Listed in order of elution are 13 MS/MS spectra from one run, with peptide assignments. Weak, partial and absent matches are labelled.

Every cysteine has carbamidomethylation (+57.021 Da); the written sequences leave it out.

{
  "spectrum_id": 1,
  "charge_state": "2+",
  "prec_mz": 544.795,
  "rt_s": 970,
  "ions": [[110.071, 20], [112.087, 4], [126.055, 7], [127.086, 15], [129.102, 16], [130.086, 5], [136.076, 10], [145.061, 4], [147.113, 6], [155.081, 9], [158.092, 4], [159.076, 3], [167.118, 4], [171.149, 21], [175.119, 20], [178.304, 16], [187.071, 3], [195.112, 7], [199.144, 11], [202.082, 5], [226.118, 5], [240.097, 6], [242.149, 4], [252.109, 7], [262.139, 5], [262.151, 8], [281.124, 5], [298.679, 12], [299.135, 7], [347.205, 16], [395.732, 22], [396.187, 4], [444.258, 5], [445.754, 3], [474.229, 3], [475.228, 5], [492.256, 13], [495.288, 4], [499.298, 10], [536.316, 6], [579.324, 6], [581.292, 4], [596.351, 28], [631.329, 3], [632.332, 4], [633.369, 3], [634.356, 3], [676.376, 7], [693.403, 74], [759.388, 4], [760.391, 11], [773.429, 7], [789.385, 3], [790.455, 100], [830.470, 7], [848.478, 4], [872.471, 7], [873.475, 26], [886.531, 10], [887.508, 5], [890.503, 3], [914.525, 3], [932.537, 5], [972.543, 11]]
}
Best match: SGGPPPPPVQR 99%
Intensity explained: 56%; Bonds covered: 7 of 10; Measured neutral mass: 1087.575 Da
Fragment assignments: y1 = 175.119, y4 = 499.298, y5 = 596.351, y5 2+ = 298.679, y6 = 693.403, y6 2+ = 347.205, y7 = 790.455, y7 2+ = 395.732, y8 = 887.508, y8 2+ = 444.258, b2 = 145.061, b3 = 202.082, b4 = 299.135, b5 = 396.187, y1-NH3 = 158.092, y5-NH3 = 579.324, y6-NH3 = 676.376, y7-NH3 = 773.429, b4-H2O = 281.124, b6-H2O = 475.228, int GP-CO = 127.086, int GP = 155.081, int PP-CO = 167.118, int PP = 195.112, imm R-NH3 = 112.087

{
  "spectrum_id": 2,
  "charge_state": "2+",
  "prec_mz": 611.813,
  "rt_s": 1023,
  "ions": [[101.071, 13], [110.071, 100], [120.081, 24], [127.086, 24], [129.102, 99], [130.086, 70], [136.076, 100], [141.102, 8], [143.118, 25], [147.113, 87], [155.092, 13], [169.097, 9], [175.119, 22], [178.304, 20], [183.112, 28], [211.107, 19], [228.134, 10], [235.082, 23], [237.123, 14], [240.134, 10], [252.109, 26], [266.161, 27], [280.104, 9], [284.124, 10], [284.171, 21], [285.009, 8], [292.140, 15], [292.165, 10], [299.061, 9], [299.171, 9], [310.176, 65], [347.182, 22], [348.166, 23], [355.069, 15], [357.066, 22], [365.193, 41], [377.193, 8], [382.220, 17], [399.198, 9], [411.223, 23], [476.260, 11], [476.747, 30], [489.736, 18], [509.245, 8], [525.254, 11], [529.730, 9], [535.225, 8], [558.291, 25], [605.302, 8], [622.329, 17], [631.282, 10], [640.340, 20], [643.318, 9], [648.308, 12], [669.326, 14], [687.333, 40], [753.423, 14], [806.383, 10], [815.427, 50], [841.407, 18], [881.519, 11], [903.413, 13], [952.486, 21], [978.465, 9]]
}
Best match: LNHK(carb)EFTYK 65% or (carb)-LNHKEFTYK 25%
These differ only in where the modification sits.
Measured neutral mass: 1221.611 Da
Fragment assignments for the first candidate: y1 = 147.113, y2 = 310.176, y3 = 411.223, y4 = 558.291, y5 = 687.333, b2 = 228.134, b3 = 365.193, y1-H2O = 129.102, y1-NH3 = 130.086, y2-H2O = 292.165, y5-H2O = 669.326, y6-NH3 = 841.407, y7-NH3 = 978.465, y7-NH3 2+ = 489.736, b2-NH3 = 211.107, b3-H2O = 347.182, b3-NH3 = 348.166, b5-NH3 = 648.308, int NH = 252.109, imm H = 110.071, imm F = 120.081, imm Y = 136.076

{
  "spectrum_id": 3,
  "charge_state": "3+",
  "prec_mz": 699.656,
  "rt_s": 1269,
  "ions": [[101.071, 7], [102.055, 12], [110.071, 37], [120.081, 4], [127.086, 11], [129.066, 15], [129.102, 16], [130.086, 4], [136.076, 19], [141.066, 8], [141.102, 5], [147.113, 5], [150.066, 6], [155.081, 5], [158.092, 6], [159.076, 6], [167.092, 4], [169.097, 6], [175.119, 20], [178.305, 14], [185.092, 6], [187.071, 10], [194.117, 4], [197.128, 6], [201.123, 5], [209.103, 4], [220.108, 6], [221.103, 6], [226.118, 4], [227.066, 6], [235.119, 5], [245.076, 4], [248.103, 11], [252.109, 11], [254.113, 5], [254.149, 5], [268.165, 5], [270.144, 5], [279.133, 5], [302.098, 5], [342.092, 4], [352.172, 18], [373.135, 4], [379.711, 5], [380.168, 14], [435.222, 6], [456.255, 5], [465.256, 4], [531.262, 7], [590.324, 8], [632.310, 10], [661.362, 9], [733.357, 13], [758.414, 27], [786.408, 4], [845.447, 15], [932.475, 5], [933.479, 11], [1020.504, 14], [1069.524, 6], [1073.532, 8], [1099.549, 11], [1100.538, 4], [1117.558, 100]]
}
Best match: AGEDDLGAGGHPSSLTTGNAGGR 90%
Intensity explained: 53%; Bonds covered: 9 of 22; Measured neutral mass: 2095.946 Da
Fragment assignments: y1 = 175.119, y6 = 531.262, y7 = 632.310, y8 = 733.357, y10 = 933.479, y11 = 1020.504, y12 = 1117.558, b2 = 129.066, b4 = 373.135, y1-NH3 = 158.092, y12-H2O = 1099.549, y12-NH3 = 1100.538, a2 = 101.071, int TG-H2O = 141.066, int TG = 159.076, int PS = 185.092, int GE = 187.071, int SL = 201.123, int ED-H2O = 227.066, int HP = 235.119, int ED = 245.076, int GGH = 252.109, int GED = 302.098, imm E = 102.055, imm H = 110.071

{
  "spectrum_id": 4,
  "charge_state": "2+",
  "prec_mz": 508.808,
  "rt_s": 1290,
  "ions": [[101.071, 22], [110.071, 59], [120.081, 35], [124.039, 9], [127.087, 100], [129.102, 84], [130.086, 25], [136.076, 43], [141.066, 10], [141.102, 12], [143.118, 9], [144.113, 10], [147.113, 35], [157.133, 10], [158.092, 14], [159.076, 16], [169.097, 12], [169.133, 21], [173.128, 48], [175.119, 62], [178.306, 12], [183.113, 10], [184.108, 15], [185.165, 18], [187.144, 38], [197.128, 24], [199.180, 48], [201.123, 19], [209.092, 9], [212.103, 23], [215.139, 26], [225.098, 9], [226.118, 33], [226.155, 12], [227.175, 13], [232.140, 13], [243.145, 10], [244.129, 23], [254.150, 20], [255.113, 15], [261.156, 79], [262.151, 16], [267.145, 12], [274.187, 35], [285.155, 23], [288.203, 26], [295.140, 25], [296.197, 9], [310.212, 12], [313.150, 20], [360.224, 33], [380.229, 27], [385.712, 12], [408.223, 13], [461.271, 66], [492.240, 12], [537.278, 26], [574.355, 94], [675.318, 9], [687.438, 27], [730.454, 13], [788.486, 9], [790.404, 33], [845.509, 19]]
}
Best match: K(carb)GTIITVNK 75% or (carb)-KGTIITVNK 15%
These differ only in where the modification sits.
Measured neutral mass: 1015.601 Da
Fragment assignments for the first candidate: y1 = 147.113, y2 = 261.156, y3 = 360.224, y4 = 461.271, y5 = 574.355, y6 = 687.438, y7 = 788.486, y8 = 845.509, y1-H2O = 129.102, y1-NH3 = 130.086, y2-H2O = 243.145, y2-NH3 = 244.129, b2-NH3 = 212.103, b3-NH3 = 313.150, a1 = 144.113

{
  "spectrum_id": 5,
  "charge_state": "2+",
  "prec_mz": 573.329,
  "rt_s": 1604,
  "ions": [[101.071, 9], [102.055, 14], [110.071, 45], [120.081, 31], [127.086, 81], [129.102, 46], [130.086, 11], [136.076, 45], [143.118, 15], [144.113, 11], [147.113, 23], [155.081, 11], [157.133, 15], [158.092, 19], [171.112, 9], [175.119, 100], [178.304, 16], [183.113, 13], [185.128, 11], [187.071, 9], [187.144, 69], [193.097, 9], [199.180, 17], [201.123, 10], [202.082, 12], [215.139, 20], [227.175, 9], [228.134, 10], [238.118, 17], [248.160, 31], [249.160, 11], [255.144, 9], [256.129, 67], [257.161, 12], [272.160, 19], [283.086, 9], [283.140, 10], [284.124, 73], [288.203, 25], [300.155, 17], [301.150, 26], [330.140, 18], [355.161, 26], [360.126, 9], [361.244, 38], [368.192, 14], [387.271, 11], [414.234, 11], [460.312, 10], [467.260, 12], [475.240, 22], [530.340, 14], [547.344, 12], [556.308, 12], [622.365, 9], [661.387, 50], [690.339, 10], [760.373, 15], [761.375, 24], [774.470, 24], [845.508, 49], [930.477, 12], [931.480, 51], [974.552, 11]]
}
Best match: K(carb)EAINSVLTK 80% or (carb)-KEAINSVLTK 5%
These differ only in where the modification sits.
Measured neutral mass: 1144.643 Da
Fragment assignments for the first candidate: y1 = 147.113, y2 = 248.160, y3 = 361.244, y4 = 460.312, y5 = 547.344, y6 = 661.387, y7 = 774.470, y8 = 845.508, y9 = 974.552, b2 = 301.150, y1-H2O = 129.102, y1-NH3 = 130.086, b2-H2O = 283.140, b2-NH3 = 284.124, b3-NH3 = 355.161, b4-H2O = 467.260, a1 = 144.113, int INSV = 414.234, imm E = 102.055

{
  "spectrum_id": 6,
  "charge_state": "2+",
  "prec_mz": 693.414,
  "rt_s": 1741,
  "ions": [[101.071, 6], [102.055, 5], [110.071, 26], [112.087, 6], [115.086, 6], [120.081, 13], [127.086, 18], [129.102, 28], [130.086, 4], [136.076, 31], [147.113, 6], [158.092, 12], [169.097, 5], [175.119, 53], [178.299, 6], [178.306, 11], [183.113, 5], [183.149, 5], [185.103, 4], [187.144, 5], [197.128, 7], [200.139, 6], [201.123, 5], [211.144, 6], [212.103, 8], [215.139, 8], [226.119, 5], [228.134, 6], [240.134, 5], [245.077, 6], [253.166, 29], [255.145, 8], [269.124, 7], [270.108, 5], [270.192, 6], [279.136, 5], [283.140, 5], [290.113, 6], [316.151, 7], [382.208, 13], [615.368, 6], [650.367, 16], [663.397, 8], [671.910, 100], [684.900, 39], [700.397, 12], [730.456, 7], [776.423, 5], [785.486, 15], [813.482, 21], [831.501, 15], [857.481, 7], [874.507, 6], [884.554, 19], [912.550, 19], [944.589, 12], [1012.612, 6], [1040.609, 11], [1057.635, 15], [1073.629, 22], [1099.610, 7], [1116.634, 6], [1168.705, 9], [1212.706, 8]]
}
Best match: IRELTSLVQK(carb)R 90%
Intensity explained: 37%; Bonds covered: 7 of 10; Measured neutral mass: 1384.813 Da
Fragment assignments: y1 = 175.119, y7 = 874.507, y9 = 1116.634, b2 = 270.192, b6 = 700.397, b7 = 813.482, b8 = 912.550, b9 = 1040.609, y1-NH3 = 158.092, y7-NH3 = 857.481, y9-NH3 = 1099.610, b2-NH3 = 253.166, b3-NH3 = 382.208, a7 = 785.486, a8 = 884.554, a9 = 1012.612, p-NH3 2+ = 684.900, imm Q = 101.071, imm E = 102.055, imm R-NH3 = 112.087

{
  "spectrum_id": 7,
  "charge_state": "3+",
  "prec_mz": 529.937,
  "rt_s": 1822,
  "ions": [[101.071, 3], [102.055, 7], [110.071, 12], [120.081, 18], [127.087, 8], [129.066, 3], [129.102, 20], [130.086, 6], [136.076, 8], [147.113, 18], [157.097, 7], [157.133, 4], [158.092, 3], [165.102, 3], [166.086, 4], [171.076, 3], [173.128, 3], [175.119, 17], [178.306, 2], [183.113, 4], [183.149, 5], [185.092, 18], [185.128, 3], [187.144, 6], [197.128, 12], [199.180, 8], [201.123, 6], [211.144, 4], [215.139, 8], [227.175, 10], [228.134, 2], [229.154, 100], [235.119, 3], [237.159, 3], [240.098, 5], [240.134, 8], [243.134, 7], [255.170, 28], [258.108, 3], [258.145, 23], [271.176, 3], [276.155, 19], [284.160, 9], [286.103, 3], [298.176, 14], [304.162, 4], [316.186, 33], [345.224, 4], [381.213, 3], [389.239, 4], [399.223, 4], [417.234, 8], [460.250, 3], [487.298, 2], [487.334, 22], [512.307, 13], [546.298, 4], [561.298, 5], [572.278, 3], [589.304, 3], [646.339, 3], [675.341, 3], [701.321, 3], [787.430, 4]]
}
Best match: LIEQLDSAENK(carb)ER 25% or (carb)-LIEQLDSAENKER 10%
These differ only in where the modification sits.
Measured neutral mass: 1586.789 Da
Fragment assignments for the first candidate: y1 = 175.119, y2 = 304.162, y4 = 589.304, b2 = 227.175, y1-NH3 = 158.092, y4-NH3 = 572.278, y5-NH3 = 701.321, a2 = 199.180, imm Q = 101.071, imm E = 102.055

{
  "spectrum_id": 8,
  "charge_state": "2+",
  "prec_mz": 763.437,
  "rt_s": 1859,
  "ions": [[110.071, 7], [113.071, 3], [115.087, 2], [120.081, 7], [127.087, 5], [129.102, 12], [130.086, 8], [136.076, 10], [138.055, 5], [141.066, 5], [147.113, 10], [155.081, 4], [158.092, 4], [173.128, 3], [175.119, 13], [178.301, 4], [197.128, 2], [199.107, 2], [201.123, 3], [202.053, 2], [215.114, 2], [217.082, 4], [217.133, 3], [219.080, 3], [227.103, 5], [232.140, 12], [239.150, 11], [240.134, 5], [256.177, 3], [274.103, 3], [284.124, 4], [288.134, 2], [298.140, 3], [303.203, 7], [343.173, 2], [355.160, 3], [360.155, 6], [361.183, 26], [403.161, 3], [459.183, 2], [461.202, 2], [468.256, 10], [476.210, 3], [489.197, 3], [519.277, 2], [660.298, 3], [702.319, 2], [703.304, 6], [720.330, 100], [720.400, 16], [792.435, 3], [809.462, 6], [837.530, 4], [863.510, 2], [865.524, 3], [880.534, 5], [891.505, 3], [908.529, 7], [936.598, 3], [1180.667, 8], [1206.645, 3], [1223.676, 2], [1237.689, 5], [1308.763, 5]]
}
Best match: VRPDK(carb)LGVVTDGVK 90%
Intensity explained: 22%; Bonds covered: 7 of 13; Measured neutral mass: 1524.859 Da
Fragment assignments: y1 = 147.113, y3 = 303.203, y5 = 519.277, b2 = 256.177, b4 = 468.256, b7 = 809.462, b8 = 908.529, b11 = 1223.676, y1-H2O = 129.102, y1-NH3 = 130.086, b2-NH3 = 239.150, b7-NH3 = 792.435, b8-NH3 = 891.505, b11-NH3 = 1206.645, a8 = 880.534

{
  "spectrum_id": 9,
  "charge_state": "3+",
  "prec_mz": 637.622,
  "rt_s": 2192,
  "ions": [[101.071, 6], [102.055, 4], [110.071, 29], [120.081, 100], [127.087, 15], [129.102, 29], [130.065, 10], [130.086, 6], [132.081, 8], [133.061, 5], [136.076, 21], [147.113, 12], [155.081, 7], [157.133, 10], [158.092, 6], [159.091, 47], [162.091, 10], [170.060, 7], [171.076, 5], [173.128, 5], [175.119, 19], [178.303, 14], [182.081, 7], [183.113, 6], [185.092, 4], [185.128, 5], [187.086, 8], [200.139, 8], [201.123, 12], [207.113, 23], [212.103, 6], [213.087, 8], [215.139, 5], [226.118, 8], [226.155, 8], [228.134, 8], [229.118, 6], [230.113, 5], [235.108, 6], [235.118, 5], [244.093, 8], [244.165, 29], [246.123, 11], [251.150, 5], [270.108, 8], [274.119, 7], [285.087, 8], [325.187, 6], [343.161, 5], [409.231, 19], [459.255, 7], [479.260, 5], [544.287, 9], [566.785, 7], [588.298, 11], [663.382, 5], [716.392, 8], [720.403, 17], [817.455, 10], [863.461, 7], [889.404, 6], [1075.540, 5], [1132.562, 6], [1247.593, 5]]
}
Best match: FSWDQDGPDFKETNPK 99%
Intensity explained: 46%; Bonds covered: 10 of 15; Measured neutral mass: 1909.844 Da
Fragment assignments: y1 = 147.113, y2 = 244.165, y4 = 459.255, y5 = 588.298, y6 = 716.392, y7 = 863.461, y9 = 1075.540, y10 = 1132.562, y10 2+ = 566.785, y11 = 1247.593, b2 = 235.108, y1-H2O = 129.102, y1-NH3 = 130.086, y2-H2O = 226.155, a2 = 207.113, int DGP = 270.108, imm Q = 101.071, imm E = 102.055, imm F = 120.081, imm W = 159.091

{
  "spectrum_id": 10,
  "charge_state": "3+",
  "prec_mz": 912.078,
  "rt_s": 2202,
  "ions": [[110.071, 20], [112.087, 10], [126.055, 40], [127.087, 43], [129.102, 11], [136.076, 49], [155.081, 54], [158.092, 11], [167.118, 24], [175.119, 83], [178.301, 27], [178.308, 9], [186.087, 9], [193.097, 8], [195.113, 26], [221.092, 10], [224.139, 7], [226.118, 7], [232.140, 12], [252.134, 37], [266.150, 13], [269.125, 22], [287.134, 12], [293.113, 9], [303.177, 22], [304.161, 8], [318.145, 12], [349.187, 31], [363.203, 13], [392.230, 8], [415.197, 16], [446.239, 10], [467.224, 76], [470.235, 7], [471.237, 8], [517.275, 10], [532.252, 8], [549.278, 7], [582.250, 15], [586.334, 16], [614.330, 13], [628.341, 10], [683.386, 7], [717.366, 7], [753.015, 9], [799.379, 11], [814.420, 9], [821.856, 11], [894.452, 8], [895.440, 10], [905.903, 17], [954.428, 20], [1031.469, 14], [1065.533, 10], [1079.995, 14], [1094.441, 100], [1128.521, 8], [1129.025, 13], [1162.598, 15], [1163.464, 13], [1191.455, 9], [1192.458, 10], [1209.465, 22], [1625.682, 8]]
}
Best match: YGPPPPGPPPAPPM(ox)RN(deam)GYYEDYER 85%
Intensity explained: 48%; Bonds covered: 9 of 23; Measured neutral mass: 2733.212 Da
Fragment assignments: y1 = 175.119, y2 = 304.161, y3 = 467.224, y4 = 582.250, y8 = 1094.441, y9 = 1209.465, b2 = 221.092, b3 = 318.145, b4 = 415.197, y1-NH3 = 158.092, y2-NH3 = 287.134, y9-H2O = 1191.455, a2 = 193.097, int GPP = 252.134, int PPA = 266.150, int GPPP = 349.187, int PPPA = 363.203, int PPPPG = 446.239, int PGPPPA = 517.275, imm R-NH3 = 112.087, imm Y = 136.076, y9-H2O isotope = 1192.458

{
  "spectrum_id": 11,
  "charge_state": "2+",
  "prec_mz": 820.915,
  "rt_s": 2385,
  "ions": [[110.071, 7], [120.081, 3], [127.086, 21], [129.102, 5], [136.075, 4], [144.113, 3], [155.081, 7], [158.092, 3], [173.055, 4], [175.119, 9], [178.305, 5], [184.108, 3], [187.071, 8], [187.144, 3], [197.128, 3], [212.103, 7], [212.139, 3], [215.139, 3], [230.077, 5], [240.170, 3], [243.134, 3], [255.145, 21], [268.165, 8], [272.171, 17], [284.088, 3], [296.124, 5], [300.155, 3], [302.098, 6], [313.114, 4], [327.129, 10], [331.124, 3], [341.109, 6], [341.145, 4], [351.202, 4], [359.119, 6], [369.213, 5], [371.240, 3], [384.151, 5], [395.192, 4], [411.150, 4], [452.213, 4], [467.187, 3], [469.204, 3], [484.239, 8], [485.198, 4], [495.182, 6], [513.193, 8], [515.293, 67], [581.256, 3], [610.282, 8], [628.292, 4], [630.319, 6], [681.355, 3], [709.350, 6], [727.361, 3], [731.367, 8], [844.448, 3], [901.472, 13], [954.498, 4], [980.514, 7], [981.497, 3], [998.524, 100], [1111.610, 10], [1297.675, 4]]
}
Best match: (carb)-KGDGEIPGLTDGSVPR 80% or K(carb)GDGEIPGLTDGSVPR 10%
These differ only in where the modification sits.
Measured neutral mass: 1639.815 Da
Fragment assignments for the first candidate: y1 = 175.119, y2 = 272.171, y3 = 371.240, y5 = 515.293, y6 = 630.319, y7 = 731.367, y8 = 844.448, y9 = 901.472, y10 = 998.524, y11 = 1111.610, y13 = 1297.675, y1-NH3 = 158.092, y2-NH3 = 255.145, y10-H2O = 980.514, y10-NH3 = 981.497, b2-NH3 = 212.103, b3-NH3 = 327.129, b4-NH3 = 384.151, b5-NH3 = 513.193, a1 = 144.113, int PG-CO = 127.086, int PG = 155.081, int GD = 173.055, int GE = 187.071, int LT-CO = 187.144, int VP = 197.128, int LT = 215.139, int GDG = 230.077, int EI = 243.134, int IPG = 268.165, int DGE-H2O = 284.088, int GEI = 300.155, int DGE = 302.098, int GDGE = 359.119, int PGLT = 369.213, int PGLTD = 484.239

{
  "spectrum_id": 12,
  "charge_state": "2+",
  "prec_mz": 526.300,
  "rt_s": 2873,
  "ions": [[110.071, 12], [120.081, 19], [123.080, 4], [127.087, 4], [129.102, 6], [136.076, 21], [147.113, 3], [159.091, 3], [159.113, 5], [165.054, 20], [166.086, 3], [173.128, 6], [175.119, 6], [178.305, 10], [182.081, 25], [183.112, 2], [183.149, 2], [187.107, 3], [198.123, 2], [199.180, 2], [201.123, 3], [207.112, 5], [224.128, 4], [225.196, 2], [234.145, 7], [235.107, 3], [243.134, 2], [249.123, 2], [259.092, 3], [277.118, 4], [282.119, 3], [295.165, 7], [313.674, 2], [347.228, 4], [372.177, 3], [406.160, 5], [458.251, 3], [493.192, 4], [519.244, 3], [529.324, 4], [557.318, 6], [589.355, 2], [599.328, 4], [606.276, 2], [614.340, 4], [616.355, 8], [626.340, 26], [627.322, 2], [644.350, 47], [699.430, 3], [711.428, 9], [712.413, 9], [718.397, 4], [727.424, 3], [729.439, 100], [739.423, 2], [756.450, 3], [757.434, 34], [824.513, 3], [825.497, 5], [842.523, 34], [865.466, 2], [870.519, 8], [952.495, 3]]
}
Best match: RPFGVSILY 99%
Intensity explained: 62%; Bonds covered: 5 of 8; Measured neutral mass: 1050.585 Da
Fragment assignments: y1 = 182.081, y2 = 295.165, b4 = 458.251, b5 = 557.318, b6 = 644.350, b7 = 757.434, b8 = 870.519, b6-H2O = 626.340, b6-NH3 = 627.322, b6-H2O 2+ = 313.674, b7-H2O = 739.423, a5 = 529.324, a6 = 616.355, a7 = 729.439, a8 = 842.523, imm F = 120.081, imm Y = 136.076

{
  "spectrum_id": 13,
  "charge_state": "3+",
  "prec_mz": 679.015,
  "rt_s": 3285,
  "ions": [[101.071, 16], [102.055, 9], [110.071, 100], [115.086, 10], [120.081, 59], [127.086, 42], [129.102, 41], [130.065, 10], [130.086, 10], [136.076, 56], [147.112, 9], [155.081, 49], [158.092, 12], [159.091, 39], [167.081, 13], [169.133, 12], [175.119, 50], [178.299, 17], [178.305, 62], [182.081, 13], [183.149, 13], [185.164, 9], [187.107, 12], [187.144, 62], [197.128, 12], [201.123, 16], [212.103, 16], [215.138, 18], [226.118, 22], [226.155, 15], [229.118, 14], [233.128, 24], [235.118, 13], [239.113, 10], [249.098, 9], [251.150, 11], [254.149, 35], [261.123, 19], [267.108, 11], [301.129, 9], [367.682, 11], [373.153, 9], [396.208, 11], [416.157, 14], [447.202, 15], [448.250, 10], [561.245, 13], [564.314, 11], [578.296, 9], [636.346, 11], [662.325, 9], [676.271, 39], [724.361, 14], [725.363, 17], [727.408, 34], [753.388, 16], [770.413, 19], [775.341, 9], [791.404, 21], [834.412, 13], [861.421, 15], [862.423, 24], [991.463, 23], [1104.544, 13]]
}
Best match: no confident match
Measured neutral mass: 2034.023 Da

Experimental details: Sampled organism(s): Scylla paramamosain. Peptides were generated by digestion with trypsin. Acquired on Orbitrap Fusion Lumos with HCD.